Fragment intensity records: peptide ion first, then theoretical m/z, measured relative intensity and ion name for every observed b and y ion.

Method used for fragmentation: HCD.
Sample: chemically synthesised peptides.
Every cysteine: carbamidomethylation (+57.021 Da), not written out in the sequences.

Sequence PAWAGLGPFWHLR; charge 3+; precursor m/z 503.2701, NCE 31
[
    169.097|52 "b_2+"
    175.119|29 "y_1+"
    213.135|7 "y_3++"
    288.203|22 "y_2+"
    306.174|8 "y_4++"
    355.176|25 "b_3+"
    379.708|3 "y_5++"
    425.262|100 "y_3+"
    426.214|9 "b_4+"
    428.235|54 "y_6++"
    456.746|70 "y_7++"
    483.235|15 "b_5+"
    513.288|14 "y_8++"
    541.798|40 "y_9++"
    577.317|53 "y_10++"
    596.319|9 "b_6+"
    611.341|62 "y_4+"
    653.341|24 "b_7+"
    670.357|23 "y_11++"
    705.875|12 "y_12++"
    758.410|28 "y_5+"
    855.462|49 "y_6+"
    897.462|8 "b_9+"
    912.484|73 "y_7+"
    1025.568|5 "y_8+"
    1082.589|34 "y_9+"
    1153.626|25 "y_10+"
]

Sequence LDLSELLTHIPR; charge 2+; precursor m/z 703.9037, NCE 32
[
    175.119|15 "y_1+"
    229.118|50 "b_2+"
    272.172|100 "y_2+"
    342.202|22 "b_3+"
    368.727|3 "y_6++"
    385.256|34 "y_3+"
    429.234|9 "b_4+"
    489.790|9 "y_8++"
    522.315|40 "y_4+"
    533.306|34 "y_9++"
    558.277|22 "b_5+"
    589.848|50 "y_10++"
    623.362|96 "y_5+"
    647.362|24 "y_11++"
    671.361|17 "b_6+"
    736.446|85 "y_6+"
    784.445|3 "b_7+"
    849.531|63 "y_7+"
    885.493|2 "b_8+"
    978.573|43 "y_8+"
    1022.552|12 "b_9+"
    1065.605|66 "y_9+"
    1135.636|14 "b_10+"
    1178.689|16 "y_10+"
    1232.688|1 "b_11+"
    1293.716|9 "y_11+"
]

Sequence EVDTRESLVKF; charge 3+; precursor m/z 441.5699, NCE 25
[
    166.086|12 "y_1+"
    229.118|2 "b_2+"
    253.670|2 "y_4++"
    294.181|18 "y_2+"
    393.250|14 "y_3+"
    439.758|11 "y_7++"
    490.282|37 "y_8++"
    506.334|8 "y_4+"
    547.796|100 "y_9++"
    579.312|3 "b_10++"
    593.366|7 "y_5+"
    597.330|4 "y_10++"
    722.408|3 "y_6+"
]

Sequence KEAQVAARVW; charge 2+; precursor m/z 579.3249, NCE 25
[
    477.280|33 "b_9++"
    602.341|67 "y_5+"
    701.409|67 "y_6+"
    900.505|100 "y_8+"
    1029.548|67 "y_9+"
]

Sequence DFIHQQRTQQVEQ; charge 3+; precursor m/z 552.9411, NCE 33
[
    147.076|36 "y_1+"
    263.103|15 "b_2+"
    276.119|2 "y_2+"
    376.187|2 "b_3+"
    463.236|3 "b_7++"
    513.246|10 "b_4+"
    513.759|3 "b_8++"
    577.789|35 "b_9++"
    641.304|6 "b_5+"
    641.818|100 "b_10++"
    691.352|23 "b_11++"
    755.873|17 "b_12++"
    769.363|2 "b_6+"
    771.395|1 "y_12++"
    925.464|1 "b_7+"
    1154.570|3 "b_9+"
]

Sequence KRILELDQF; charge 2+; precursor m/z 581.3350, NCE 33
[
    166.086|36 "y_1+"
    285.203|5 "b_2+"
    294.145|8 "y_2+"
    320.711|2 "b_5++"
    377.253|7 "b_6++"
    398.287|3 "b_3+"
    409.172|2 "y_3+"
    434.766|48 "b_7++"
    498.795|15 "b_8++"
    511.371|17 "b_4+"
    517.287|2 "y_8++"
    640.414|49 "b_5+"
    753.498|35 "b_6+"
    868.525|100 "b_7+"
    996.584|22 "b_8+"
    1033.568|2 "y_8+"
]

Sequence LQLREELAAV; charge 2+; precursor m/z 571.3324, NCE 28
[
    118.086|25 "y_1+"
    189.123|52 "y_2+"
    242.150|11 "b_2+"
    260.160|6 "y_3+"
    355.234|1 "b_3+"
    373.245|1 "y_4+"
    385.214|11 "b_6++"
    441.756|20 "b_7++"
    477.274|22 "b_8++"
    511.335|4 "b_4+"
    512.793|6 "b_9++"
    640.378|2 "b_5+"
    769.420|30 "b_6+"
    787.431|3 "y_7+"
    882.504|43 "b_7+"
    900.515|16 "y_8+"
    953.541|100 "b_8+"
    1024.579|45 "b_9+"
    1028.573|2 "y_9+"
]

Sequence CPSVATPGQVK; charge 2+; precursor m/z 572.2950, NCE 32
[
    147.113|24 "y_1+"
    246.181|13 "y_2+"
    258.091|24 "b_2+"
    264.661|2 "y_5++"
    345.123|38 "b_3+"
    374.240|2 "y_3+"
    431.261|8 "y_4+"
    444.191|7 "b_4+"
    492.280|29 "y_10++"
    515.228|8 "b_5+"
    528.314|100 "y_5+"
    616.276|11 "b_6+"
    629.362|43 "y_6+"
    700.399|92 "y_7+"
    799.467|24 "y_8+"
    886.499|49 "y_9+"
    898.409|4 "b_9+"
    983.552|9 "y_10+"
]

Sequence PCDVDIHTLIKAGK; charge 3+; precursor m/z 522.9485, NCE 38
[
    147.113|30 "y_1+"
    204.134|48 "y_2+"
    258.091|47 "b_2+"
    275.171|70 "y_3+"
    373.118|63 "b_3+"
    403.266|48 "y_4+"
    419.182|20 "b_7++"
    434.274|30 "y_8++"
    469.705|18 "b_8++"
    472.186|26 "b_4+"
    490.816|11 "y_9++"
    516.350|32 "y_5+"
    548.330|4 "y_10++"
    587.213|100 "b_5+"
    597.864|5 "y_11++"
    629.434|31 "y_6+"
    655.377|9 "y_12++"
    700.297|20 "b_6+"
    730.482|63 "y_7+"
    735.393|15 "y_13++"
    867.541|26 "y_8+"
    938.404|3 "b_8+"
    980.625|5 "y_9+"
    1095.652|8 "y_10+"
]

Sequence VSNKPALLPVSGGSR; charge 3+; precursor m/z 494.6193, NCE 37
[
    175.119|7 "y_1+"
    187.108|5 "b_2+"
    301.151|2 "b_3+"
    319.172|3 "y_3+"
    330.177|21 "y_7++"
    376.194|16 "y_4+"
    429.246|5 "b_4+"
    443.261|1 "y_9++"
    463.226|100 "y_5+"
    526.298|1 "b_5+"
    562.294|39 "y_6+"
    597.336|8 "b_6+"
    659.347|94 "y_7+"
    710.420|30 "b_7+"
    772.431|3 "y_8+"
    823.504|12 "b_8+"
    1053.605|4 "y_11+"
]